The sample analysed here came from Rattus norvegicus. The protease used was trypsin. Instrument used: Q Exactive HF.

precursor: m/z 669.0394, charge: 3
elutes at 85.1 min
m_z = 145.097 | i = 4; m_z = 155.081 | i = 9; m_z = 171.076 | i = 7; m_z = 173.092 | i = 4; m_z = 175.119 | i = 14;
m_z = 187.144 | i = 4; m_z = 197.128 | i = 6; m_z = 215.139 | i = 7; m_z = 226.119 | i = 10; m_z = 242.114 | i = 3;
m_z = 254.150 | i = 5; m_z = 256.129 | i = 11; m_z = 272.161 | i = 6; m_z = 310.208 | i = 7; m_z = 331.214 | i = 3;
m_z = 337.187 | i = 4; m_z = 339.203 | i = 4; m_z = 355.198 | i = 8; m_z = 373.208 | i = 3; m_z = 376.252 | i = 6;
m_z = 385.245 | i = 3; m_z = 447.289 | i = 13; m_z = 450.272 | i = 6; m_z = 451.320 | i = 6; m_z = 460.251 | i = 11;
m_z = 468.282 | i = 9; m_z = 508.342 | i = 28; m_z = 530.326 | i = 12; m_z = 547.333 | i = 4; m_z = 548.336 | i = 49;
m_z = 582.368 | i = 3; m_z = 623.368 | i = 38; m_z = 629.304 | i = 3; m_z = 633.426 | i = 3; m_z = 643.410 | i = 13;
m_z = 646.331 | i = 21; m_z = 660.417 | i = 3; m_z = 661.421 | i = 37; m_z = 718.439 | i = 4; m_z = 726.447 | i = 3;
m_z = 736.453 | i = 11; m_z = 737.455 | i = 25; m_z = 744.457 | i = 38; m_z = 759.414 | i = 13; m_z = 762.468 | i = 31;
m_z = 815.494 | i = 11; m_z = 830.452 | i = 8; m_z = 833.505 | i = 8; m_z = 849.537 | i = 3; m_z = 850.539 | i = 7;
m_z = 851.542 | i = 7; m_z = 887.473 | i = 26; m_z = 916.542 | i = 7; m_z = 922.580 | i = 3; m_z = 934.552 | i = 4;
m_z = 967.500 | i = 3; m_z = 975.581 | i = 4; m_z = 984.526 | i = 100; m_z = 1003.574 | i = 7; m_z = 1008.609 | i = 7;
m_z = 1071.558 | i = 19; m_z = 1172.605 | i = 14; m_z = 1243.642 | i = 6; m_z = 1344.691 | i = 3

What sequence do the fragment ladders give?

The uncharged mass of the precursor at m/z 669.0394 (3+) is 2004.096 Da.

y ions read from the C-terminal end; the starting point is water plus a proton (19.018):
y1 175.119: +156.101 = R
y? 460.251: +285.132 = a gap (could be E + R, or V + W, in either order)
y? 646.331: +186.080 = W
y? 759.414: +113.083 = L/I
y? 830.452: +71.038 = A
y? 887.473: +57.021 = G
y? 984.526: +97.053 = P
y? 1071.558: +87.032 = S
y? 1172.605: +101.047 = T
y? 1243.642: +71.037 = A
y? 1344.691: +101.049 = T
Interval from the last y ion to the full peptide (MH+): 660.41 = unidentified residues

Take a proton (1.007) as the start and read the b series from the N-terminus:
b1 376.252: +375.245 = A with the terminal +304.21
b2 447.289: +71.037 = A
b3 548.336: +101.047 = T
b4 661.421: +113.085 = L/I
b5 762.468: +101.047 = T
b6 833.505: +71.037 = A
b7 934.552: +101.047 = T

From these steps alone: [TMTpro]-AATLTATSPGALW(285.132 Da)R. Leu and Ile weigh the same, so both are written L.

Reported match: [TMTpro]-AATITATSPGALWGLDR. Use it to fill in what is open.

285.132 = GLD (calculated 285.132)
Peptide mass: 2004.096 Da (calculated).

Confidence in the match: 0.99
Peak annotations: y(9)+ at 984.526 | b(3)+ at 548.336 | b(5)-H2O+ at 744.457 | b(4)+ at 661.421 | b(5)+ at 762.468 | y(8)+ at 887.473 | y(5)+ at 646.331 | y(10)+ at 1071.558 | y(11)+ at 1172.605 | y(1)+ at 175.119 | b(4)-H2O+ at 643.410 | y(6)+ at 759.414 | b(2)+ at 447.289 | b(3)-H2O+ at 530.326 | y(4)+ at 460.251 | b(6)-H2O+ at 815.494 | int(PGA) at 226.119 | int(PG) at 155.081 | y(7)+ at 830.452 | b(6)+ at 833.505 | b(8)-H2O+ at 1003.574 | b(7)-H2O+ at 916.542 | int(TI) at 215.139 | int(TI-H2O) at 197.128 | b(1)+ at 376.252 | y(12)+ at 1243.642 | int(AT-CO) at 145.097 | int(TI-CO) at 187.144 | int(PGAL) at 339.203 | b(7)+ at 934.552 | int(AT) at 173.092 | a(4)+ at 633.426 | y(9)-NH3+ at 967.500 | int(SPG) at 242.114 | y(13)+ at 1344.691 | y(5)-NH3+ at 629.304